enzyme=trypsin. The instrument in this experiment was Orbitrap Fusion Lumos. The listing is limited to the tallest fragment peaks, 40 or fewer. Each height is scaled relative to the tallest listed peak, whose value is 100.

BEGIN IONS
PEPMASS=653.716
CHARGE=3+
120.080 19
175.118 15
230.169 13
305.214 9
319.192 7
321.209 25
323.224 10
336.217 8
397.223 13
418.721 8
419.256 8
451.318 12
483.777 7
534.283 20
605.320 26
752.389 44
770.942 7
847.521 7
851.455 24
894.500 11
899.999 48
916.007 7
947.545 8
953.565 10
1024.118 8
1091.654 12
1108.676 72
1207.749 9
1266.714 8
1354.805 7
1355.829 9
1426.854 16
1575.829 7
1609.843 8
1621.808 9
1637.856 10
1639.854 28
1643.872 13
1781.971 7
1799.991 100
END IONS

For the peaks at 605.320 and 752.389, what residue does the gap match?
With a residue mass of 147.068, phenylalanine (F) matches the gap of 147.069.

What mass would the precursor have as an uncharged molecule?
1958.126 Da = 3 × (m/z − 1.00728).

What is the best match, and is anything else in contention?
{"[TMTpro]-NDAFVPFSIGK[TMTpro]R": "confident, 99%"}

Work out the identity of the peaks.
imm F 120.080; y1+ 175.118; intact tag 305.214; b1+ 419.256; b2+ 534.283; b3+ 605.320; b4+ 752.389; y11++ 770.942; y5-NH3+ 847.521; b5+ 851.455; y7-NH3+ 1091.654; y7+ 1108.676; y8+ 1207.749; y9+ 1354.805

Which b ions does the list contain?
b1, b2, b3, b4 and b5.